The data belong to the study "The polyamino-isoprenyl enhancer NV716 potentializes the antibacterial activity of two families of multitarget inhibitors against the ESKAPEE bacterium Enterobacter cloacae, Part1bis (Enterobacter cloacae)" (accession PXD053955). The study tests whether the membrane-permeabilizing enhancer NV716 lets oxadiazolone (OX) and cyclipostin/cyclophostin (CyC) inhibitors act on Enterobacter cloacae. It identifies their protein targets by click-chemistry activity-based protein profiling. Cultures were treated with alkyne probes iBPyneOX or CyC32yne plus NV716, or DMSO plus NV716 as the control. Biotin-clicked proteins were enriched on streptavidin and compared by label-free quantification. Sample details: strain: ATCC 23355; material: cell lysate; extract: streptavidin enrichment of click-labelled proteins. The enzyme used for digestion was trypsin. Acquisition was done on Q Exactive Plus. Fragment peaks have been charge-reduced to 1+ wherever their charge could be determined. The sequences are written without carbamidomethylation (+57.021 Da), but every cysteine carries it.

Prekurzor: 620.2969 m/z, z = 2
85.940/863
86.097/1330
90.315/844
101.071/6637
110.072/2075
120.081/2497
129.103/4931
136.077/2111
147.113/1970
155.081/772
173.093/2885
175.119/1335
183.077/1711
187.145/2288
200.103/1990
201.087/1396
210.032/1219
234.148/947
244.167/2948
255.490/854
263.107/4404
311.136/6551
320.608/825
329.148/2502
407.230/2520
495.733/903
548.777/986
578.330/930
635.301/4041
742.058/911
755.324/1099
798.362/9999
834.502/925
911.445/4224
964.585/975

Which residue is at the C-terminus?
That is lysine (K).

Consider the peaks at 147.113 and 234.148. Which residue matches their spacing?
A difference of 87.035 is observed; it matches serine (S), residue mass 87.032.

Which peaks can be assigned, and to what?
147.11 [y1], 234.15 [y2], 635.30 [y6], 798.36 [y7], 911.45 [y8], 201.09 [b2], 329.15 [b3], 129.10 [y1-18], 183.08 [b2-18], 311.14 [b3-18], 173.09 [a2], 200.10 [AQ internal], 86.10 [imm(L/I)], 101.07 [imm(Q)], 136.08 [imm(Y)]

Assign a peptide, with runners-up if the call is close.
EAQIYSENASK
Confidence: 0.99